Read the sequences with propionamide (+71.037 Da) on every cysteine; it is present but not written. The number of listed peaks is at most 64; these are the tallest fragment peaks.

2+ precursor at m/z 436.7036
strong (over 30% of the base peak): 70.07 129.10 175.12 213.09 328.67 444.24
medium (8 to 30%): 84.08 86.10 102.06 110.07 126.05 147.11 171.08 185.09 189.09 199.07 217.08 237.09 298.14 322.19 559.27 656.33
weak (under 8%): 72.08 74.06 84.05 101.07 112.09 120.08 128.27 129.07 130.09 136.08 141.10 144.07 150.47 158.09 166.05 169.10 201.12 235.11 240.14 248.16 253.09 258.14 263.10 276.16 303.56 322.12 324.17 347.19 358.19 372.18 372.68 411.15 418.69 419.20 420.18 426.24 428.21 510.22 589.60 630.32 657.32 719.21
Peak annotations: 70.07 Imm-P | 84.05 Imm-E-H2O | 84.08 Imm-K-NH3 | 102.06 a(1) | 129.10 y(1)-H2O | 130.09 y(1)-NH3 | 141.10 PA-CO internal | 147.11 y(1) | 169.10 PA internal | 185.09 SP internal | 189.09 a(2) | 199.07 b(2)-H2O | 213.09 PD internal | 217.08 b(2) | 258.14 y(2)-H2O | 276.16 y(2) | 298.14 PAE internal | 328.67 y(6)++ | 347.19 y(3) | 372.18 y(7)++ | 411.15 b(4)-H2O | 426.24 y(4)-H2O | 444.24 y(4) | 510.22 PDPAE internal | 559.27 y(5) | 656.33 y(6)
Sequence: ESPDPAEK
Probability: 99%
Modifications: none
Formula: C36H57N9O16
Calculated mass: 871.3923 Da
Cleavages seen: 7 of 7
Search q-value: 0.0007
Source protein: Coiled-coil domain-containing protein 124 (CCDC124, Q2TBV6)
Position in protein: 112-119
Taxon: Bos taurus
Precursor neutral mass: 871.393 Da
Residues whose order the peaks leave open: none

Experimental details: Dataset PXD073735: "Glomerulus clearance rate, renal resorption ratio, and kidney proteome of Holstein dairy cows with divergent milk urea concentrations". Sample organism: Bos taurus. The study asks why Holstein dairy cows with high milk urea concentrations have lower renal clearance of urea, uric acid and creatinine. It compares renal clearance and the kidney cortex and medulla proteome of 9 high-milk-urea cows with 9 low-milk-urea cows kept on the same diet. Sample details: strain: German Holstein; material: kidney cortex and medulla; medium: total mixed ration, 15% crude protein. Protease used: trypsin. Mass spectrometer used: Q Exactive HF.